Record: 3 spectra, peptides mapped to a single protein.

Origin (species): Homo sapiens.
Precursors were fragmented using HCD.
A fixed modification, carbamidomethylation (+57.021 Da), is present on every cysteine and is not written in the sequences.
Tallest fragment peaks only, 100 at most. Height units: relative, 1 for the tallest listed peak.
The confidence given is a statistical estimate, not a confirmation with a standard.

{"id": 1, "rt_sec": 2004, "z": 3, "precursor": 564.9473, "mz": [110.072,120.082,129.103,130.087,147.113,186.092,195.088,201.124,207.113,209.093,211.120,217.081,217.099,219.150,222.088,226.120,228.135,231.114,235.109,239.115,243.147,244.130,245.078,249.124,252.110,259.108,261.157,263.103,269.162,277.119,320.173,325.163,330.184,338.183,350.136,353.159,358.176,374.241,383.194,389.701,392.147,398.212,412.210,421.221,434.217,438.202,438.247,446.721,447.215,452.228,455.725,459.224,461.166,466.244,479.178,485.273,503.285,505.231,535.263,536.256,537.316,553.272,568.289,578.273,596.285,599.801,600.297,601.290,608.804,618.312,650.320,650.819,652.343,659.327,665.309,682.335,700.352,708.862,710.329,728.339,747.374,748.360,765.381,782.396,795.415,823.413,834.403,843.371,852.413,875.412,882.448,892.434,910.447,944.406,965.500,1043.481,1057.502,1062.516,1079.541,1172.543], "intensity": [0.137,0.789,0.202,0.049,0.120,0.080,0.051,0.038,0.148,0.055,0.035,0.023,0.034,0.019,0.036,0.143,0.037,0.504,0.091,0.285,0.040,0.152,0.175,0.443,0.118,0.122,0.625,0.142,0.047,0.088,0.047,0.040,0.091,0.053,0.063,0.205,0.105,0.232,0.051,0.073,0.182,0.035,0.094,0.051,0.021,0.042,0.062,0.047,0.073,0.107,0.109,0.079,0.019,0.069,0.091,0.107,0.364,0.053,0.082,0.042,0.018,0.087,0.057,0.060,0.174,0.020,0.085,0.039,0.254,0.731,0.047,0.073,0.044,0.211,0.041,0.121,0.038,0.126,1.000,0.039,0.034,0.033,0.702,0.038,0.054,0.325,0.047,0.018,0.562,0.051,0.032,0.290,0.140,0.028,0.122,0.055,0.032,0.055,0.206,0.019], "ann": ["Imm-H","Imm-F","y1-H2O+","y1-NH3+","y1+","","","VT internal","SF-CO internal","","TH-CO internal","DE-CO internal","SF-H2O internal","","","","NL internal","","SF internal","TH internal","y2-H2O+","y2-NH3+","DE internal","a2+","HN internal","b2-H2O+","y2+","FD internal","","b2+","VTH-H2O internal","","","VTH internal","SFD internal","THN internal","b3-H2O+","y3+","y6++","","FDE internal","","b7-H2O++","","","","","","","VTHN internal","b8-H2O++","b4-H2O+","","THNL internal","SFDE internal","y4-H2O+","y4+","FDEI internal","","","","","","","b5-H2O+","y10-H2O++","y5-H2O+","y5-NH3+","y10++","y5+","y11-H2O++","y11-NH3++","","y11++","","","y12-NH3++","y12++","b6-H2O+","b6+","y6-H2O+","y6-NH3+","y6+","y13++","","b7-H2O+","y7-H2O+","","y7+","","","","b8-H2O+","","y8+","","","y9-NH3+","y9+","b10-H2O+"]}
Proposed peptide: EFVTHNLSFDEINK
How sure: 99%

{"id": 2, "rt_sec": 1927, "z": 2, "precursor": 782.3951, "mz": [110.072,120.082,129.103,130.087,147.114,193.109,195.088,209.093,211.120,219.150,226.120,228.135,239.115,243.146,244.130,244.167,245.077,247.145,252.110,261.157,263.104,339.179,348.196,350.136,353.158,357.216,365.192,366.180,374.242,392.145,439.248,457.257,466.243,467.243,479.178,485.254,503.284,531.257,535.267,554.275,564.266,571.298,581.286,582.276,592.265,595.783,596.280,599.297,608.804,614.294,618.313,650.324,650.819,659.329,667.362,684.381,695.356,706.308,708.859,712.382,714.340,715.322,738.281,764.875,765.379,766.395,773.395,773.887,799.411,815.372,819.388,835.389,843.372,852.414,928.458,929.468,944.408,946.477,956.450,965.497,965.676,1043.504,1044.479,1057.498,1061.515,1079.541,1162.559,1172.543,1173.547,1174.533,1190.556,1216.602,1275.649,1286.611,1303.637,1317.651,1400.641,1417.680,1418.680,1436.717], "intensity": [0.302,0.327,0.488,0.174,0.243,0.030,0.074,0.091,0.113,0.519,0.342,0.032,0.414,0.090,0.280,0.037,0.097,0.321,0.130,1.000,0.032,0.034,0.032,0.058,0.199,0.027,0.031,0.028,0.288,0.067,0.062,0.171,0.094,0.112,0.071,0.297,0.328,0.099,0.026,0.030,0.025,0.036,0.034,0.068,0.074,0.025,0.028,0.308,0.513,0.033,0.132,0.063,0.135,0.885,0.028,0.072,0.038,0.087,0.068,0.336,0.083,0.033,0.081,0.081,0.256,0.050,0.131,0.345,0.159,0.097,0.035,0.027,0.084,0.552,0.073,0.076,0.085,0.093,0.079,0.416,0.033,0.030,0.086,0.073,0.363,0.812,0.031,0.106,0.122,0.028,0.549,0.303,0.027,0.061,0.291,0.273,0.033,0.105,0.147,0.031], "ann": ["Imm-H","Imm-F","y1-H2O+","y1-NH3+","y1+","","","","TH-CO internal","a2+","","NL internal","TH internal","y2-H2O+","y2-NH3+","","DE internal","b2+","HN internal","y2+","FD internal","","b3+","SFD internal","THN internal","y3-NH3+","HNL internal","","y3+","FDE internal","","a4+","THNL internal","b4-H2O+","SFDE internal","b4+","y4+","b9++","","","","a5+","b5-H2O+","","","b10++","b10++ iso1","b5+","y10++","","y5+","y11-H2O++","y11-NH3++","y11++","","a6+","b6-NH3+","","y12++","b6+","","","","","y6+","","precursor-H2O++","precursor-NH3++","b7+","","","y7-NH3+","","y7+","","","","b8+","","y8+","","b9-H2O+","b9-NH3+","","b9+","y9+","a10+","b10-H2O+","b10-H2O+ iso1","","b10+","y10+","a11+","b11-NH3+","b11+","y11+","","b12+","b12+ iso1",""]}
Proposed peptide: FVTHNLSFDEINK
How sure: 99%

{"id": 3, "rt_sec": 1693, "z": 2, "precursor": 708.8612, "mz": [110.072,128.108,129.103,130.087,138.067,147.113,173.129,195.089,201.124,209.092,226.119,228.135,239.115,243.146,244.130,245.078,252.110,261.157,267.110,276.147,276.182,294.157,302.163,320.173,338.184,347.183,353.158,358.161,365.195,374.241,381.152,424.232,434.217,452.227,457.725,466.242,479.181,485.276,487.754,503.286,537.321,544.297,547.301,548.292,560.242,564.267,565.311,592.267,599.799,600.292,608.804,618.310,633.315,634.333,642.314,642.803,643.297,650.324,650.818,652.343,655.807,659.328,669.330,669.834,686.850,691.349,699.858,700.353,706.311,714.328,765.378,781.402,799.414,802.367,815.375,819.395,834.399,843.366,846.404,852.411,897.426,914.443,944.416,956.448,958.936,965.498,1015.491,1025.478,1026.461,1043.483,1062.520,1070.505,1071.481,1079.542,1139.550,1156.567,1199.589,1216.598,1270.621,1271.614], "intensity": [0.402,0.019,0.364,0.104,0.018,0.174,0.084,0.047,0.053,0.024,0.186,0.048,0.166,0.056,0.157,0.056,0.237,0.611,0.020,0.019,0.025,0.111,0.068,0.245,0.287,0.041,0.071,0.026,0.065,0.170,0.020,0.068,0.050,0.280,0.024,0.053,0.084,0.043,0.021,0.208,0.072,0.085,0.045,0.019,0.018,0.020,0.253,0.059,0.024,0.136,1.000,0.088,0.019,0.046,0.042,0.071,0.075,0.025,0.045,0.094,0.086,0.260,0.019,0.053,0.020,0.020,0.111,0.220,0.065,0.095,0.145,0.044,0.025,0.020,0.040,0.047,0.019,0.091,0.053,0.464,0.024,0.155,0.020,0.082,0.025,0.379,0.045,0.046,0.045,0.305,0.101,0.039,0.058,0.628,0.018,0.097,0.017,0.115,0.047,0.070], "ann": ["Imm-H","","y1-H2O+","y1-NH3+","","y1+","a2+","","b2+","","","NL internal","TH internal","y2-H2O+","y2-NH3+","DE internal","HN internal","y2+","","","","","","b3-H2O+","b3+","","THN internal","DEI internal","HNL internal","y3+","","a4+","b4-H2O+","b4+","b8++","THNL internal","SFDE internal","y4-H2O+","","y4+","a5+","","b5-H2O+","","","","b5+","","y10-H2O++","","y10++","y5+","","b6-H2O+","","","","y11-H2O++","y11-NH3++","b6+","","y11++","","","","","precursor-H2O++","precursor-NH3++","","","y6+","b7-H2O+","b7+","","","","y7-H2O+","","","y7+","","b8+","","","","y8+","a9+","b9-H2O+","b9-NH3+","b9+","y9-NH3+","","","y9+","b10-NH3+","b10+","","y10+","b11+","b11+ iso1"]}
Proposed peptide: VTHNLSFDEINK
How sure: 99%

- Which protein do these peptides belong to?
  Alcohol dehydrogenase class-3 (ADH5, P11766).

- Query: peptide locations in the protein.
  EFVTHNLSFDEINK (344-357), FVTHNLSFDEINK (345-357), VTHNLSFDEINK (346-357).

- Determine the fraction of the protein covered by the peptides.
  They account for 14 of the protein's 374 residues (4%).